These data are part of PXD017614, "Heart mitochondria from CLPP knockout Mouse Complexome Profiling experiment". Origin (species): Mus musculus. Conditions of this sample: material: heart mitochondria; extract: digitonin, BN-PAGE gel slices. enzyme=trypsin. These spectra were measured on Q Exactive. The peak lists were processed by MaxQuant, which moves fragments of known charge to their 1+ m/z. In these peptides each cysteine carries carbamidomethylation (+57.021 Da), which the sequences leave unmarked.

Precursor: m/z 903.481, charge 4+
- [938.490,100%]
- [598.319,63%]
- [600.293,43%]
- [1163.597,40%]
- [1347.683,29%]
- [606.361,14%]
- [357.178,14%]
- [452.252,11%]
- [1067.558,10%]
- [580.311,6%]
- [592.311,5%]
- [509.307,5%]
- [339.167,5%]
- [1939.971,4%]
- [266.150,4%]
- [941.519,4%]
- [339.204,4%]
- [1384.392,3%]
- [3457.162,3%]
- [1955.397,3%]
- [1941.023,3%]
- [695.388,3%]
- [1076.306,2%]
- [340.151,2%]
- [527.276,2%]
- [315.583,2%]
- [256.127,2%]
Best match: QVEIPKDVSAPPPVSKPPAPTQPSPQPQIPCPAR
Match probability: 60%
Peaks accounted for:
256.13 internal SAP
266.15 internal APP
339.17 b3-H2O
339.20 b6-H2O 2+
340.15 b3-NH3
357.18 b3
452.25 b4-H2O
509.31 internal PPVSK
592.31 internal PPAPTQ
598.32 internal PKDVSA
600.29 y5
606.36 internal PPPVSK
938.49 y8
1163.60 y10
1347.68 y12